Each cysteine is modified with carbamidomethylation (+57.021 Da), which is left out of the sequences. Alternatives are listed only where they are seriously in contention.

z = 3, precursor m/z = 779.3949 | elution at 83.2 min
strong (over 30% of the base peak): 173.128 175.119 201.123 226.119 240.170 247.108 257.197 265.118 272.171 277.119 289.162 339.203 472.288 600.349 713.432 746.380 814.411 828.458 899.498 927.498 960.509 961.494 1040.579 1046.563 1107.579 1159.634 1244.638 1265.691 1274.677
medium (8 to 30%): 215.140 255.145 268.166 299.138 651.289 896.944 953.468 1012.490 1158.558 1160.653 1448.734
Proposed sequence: ISLTEALCGFHFTITQLDNR (90%)
PTMs: only the fixed ones
Theoretical neutral mass: 2335.1631 Da
Mass error: -0.1 ppm
Explained intensity: 25%
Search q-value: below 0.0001
Protein: Uncharacterized protein (DPMN_175636, A0A9D4IHF7)
Location: 278-297
Protein's organism: Dreissena polymorpha
Observed mass: 2335.163 Da
Residues the ladder does not order: I1-S2, L3-E5, A6-C8, G9-F10, T13-I14, T15-D18
Peak annotations: [(175.119, "y1+"), (289.162, "y2+"), (746.380, "y6+"), (960.509, "y8+"), (1107.579, "y9+"), (1244.638, "y10+"), (1448.734, "y12+"), (896.944, "y15++"), (201.123, "b2+"), (173.128, "a2+")]

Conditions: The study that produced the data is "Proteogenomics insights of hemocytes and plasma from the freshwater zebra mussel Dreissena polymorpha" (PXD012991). Derived from Dreissena polymorpha. Enzyme used for proteolysis: trypsin. What were the spectra measured on? Q Exactive.